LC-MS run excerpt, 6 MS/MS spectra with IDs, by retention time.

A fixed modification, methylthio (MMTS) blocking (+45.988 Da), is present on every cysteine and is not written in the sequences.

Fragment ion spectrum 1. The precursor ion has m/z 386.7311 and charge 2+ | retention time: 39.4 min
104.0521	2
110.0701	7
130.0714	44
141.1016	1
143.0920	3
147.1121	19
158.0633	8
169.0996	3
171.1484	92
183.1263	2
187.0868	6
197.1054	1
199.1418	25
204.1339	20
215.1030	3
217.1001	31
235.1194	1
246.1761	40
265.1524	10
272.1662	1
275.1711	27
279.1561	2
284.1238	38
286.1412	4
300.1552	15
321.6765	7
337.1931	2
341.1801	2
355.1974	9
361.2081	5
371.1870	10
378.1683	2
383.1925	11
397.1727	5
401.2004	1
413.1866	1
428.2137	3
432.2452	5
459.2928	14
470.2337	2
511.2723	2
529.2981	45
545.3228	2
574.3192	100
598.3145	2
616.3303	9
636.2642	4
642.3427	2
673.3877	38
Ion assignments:
147.1121	y1+ +K
204.1339	y2+ +G
275.1711	y3+ +A
459.2928	y5+ +AL
574.3192	y6+ +D
673.3877	y7+ +V
337.1931	y7++
199.1418	b2+ +VV
171.1484	a2+
215.1030	internal-VD
286.1412	internal-VDA
300.1552	internal-DAL
Top hit: VVDALAGK, 98%
Theoretical neutral mass: 771.4491 Da | Protein match: Large ribosomal subunit protein P2 (HPBE_LOCUS947, A0A183F454)

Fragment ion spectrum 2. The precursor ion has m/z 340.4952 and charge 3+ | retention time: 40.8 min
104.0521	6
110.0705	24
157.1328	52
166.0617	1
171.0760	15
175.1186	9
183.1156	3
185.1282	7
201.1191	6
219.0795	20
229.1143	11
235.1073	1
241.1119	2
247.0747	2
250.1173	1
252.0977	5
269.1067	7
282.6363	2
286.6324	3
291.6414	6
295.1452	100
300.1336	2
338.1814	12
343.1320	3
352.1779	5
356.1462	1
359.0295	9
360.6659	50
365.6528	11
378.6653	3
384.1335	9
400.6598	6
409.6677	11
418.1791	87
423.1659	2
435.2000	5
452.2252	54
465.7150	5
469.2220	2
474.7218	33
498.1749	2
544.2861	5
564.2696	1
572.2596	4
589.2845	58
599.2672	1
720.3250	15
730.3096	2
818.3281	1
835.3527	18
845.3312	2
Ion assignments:
175.1186	y1+ +R
338.1814	y2+ +Y
452.2252	y3+ +N
589.2845	y4+ +H
295.1452	y4++
720.3250	y5+ +M
360.6659	y5++
835.3527	y6+ +D
418.1791	y6++
474.7218	y7++ +L
185.1282	b2+ +AL
435.2000	y3-NH3+
572.2596	y4-NH3+
286.6324	y4-NH3++
818.3281	y6-NH3+
409.6677	y6-NH3++
465.7150	y7-H2O++
157.1328	a2+
219.0795	internal-DM-CO
241.1119	internal-MH-CO
247.0747	internal-DM
269.1067	internal-MH
384.1335	internal-DMH
498.1749	internal-DMHN
104.0521	imm M
110.0705	imm H
Top hit: ALDMHNYR, 90% or AIDMHNYR, 10%
Theoretical neutral mass: 1018.4654 Da

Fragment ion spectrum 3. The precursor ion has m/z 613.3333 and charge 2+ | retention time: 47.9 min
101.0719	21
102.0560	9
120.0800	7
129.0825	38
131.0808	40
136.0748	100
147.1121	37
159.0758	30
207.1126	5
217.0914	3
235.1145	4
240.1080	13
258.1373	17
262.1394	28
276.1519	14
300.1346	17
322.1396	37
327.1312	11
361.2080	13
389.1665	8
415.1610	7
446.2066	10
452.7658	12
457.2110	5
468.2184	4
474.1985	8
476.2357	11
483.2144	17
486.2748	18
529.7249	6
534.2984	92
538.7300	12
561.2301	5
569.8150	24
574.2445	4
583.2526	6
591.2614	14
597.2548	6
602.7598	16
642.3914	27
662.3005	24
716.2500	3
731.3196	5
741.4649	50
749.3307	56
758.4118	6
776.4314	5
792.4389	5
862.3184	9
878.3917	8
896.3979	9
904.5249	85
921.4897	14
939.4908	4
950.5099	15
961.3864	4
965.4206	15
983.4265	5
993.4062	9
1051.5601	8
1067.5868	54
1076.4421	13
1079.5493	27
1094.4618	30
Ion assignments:
147.1121	y1+ +K
276.1519	y2+ +E
642.3914	y5+ +RPI
741.4649	y6+ +V
904.5249	y7+ +Y
452.7658	y7++
1067.5868	y8+ +Y
534.2984	y8++
569.8150	y9++ +A
159.0758	b2+ +SA
322.1396	b3+ +Y
950.5099	b8+
1079.5493	b9+ +E
131.0808	a2+
1051.5601	a9+
327.1312	internal-YY
102.0560	imm E
136.0748	imm Y
Top hit: SAYYVRPIEK, 99%
Theoretical neutral mass: 1224.6503 Da | Protein match: Pept_C1 domain-containing protein (HPBE_LOCUS12102, A0A183FV18)

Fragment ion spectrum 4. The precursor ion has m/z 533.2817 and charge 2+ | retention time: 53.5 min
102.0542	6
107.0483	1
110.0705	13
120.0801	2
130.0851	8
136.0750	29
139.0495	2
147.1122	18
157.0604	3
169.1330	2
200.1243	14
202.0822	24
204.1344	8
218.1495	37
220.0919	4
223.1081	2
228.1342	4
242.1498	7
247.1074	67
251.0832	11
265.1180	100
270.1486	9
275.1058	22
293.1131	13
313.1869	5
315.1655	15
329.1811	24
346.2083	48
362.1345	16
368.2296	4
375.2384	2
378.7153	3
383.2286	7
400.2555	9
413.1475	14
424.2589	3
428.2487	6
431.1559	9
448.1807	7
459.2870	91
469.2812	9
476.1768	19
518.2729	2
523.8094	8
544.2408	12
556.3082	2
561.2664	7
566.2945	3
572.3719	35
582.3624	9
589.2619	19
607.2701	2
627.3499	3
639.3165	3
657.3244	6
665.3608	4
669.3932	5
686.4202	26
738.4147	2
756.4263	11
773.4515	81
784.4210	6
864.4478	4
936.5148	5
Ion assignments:
147.1122	y1+ +K
218.1495	y2+ +A
346.2083	y3+ +Q
459.2870	y4+ +I
572.3719	y5+ +I
686.4202	y6+ +N
773.4515	y7+ +S
936.5148	y8+ +Y
293.1131	b2+ +EY
607.2701	b5+ +SNI
130.0851	y1-NH3+
329.1811	y3-NH3+
669.3932	y6-NH3+
756.4263	y7-NH3+
378.7153	y7-NH3++
275.1058	b2-H2O+
362.1345	b3-H2O+
476.1768	b4-H2O+
589.2619	b5-H2O+
102.0542	a1+
265.1180	a2+
202.0822	internal-SN
228.1342	internal-NI
242.1498	internal-IQ
313.1869	internal-IQA
315.1655	internal-SNI
428.2487	internal-SNII
136.0750	imm Y
Top hit: EYSNIIQAK, 99%
Theoretical neutral mass: 1064.5502 Da | Protein match: Venom allergen/ancylostoma secreted protein-like 12 (G4XWY0)

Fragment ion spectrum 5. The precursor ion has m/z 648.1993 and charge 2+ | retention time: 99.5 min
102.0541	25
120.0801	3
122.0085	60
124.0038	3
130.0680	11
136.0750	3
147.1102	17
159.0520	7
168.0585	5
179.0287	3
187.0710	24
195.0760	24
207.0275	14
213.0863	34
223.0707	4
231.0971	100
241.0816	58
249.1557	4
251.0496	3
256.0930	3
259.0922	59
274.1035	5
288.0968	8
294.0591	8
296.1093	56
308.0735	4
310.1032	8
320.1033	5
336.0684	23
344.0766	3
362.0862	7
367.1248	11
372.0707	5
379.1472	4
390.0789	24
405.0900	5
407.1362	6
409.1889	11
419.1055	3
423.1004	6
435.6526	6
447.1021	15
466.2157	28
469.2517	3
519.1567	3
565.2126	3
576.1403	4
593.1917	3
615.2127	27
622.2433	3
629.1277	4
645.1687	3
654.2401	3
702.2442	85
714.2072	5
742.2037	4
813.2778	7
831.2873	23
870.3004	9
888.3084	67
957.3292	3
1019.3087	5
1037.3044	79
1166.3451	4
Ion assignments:
147.1102	y1+ +K
296.1093	y2+ +C
409.1889	y3+ +L
466.2157	y4+ +G
615.2127	y5+ +C
702.2442	y6+ +S
831.2873	y7+ +E
888.3084	y8+ +G
1037.3044	y9+ +C
519.1567	y9++
1166.3451	y10+ +E
259.0922	b2+ +EE
813.2778	y7-H2O+
870.3004	y8-H2O+
435.6526	y8-H2O++
241.0816	b2-H2O+
390.0789	b3-H2O+
447.1021	b4-H2O+
576.1403	b5-H2O+
102.0541	a1+
231.0971	a2+
179.0287	internal-CG-CO
187.0710	internal-GE
207.0275	internal-CG
256.0930	internal-GES-H2O
274.1035	internal-GES
294.0591	internal-SCG
336.0684	internal-ECG
423.1004	internal-CGES
Top hit: EECGESCGLCK, 99%
Theoretical neutral mass: 1294.3830 Da | Protein match: ShKT domain-containing protein (HPBE_LOCUS25670, A0A183GSK1)

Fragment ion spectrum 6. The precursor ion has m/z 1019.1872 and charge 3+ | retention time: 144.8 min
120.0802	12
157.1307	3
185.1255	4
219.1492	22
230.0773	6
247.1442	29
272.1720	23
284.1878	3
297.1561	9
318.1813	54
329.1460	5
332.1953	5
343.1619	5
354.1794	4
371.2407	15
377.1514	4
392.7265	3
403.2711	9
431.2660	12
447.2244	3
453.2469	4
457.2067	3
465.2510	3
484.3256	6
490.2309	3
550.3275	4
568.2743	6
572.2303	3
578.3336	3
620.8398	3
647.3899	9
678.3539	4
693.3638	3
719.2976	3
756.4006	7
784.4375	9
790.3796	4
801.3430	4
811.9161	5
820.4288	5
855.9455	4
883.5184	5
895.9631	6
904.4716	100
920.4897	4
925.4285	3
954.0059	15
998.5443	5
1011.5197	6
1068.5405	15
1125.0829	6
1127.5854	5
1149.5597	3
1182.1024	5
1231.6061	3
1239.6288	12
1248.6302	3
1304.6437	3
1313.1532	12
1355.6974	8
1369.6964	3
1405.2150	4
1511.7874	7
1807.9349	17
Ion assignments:
272.1720	y2+ +PR
371.2407	y3+ +V
484.3256	y4+ +I
647.3899	y5+ +Y
392.7265	y6++ +H
883.5184	y7+ +V
998.5443	y8+ +D
1127.5854	y9+ +E
620.8398	y10++ +L
1355.6974	y11+ +D
678.3539	y11++
1511.7874	y13+ +GV
756.4006	y13++
820.4288	y14++ +Q
855.9455	y15++ +A
1807.9349	y16+ +P
904.4716	y16++
954.0059	y17++ +V
1011.5197	y18++ +D
1068.5405	y19++ +N
1125.0829	y20++ +L
1182.1024	y21++ +N
1239.6288	y22++ +D
1313.1532	y23++ +F
1369.6964	y24++ +L
1405.2150	y25++ +A
247.1442	b2+ +FV
318.1813	b3+ +A
431.2660	b4+ +L
578.3336	b5+ +F
693.3638	b6+ +D
920.4897	b8+ +NL
1149.5597	b10+ +ND
1248.6302	b11+ +V
811.9161	y14-NH3++
895.9631	y16-NH3++
1304.6437	y23-NH3++
790.3796	b7-NH3+
1231.6061	b11-NH3+
219.1492	a2+
403.2711	a4+
230.0773	internal-DN
297.1561	internal-PAQ
329.1460	internal-NDV
332.1953	internal-ALF
343.1619	internal-DNL
354.1794	internal-PAQG
447.2244	internal-ALFD
453.2469	internal-PAQGV
457.2067	internal-DNLN
490.2309	internal-LFDN
568.2743	internal-PAQGVD
120.0802	imm F
Top hit: FVALFDNLNDVPAQGVDLEDVHYIVPR, 99%
Theoretical neutral mass: 3054.5451 Da | Protein match: Profilin (HPBE_LOCUS5595, A0A183FG55)

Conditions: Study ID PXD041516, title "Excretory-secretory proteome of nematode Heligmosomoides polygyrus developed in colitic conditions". The sample analysed here came from Heligmosomoides polygyrus bakeri. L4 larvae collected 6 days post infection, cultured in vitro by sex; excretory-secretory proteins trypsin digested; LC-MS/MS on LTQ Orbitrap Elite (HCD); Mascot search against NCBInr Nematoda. Sample conditions: material: excretory-secretory products; time: L4 stage (6 days post infection). Protease: trypsin. MS/MS acquired on LTQ Orbitrap Elite.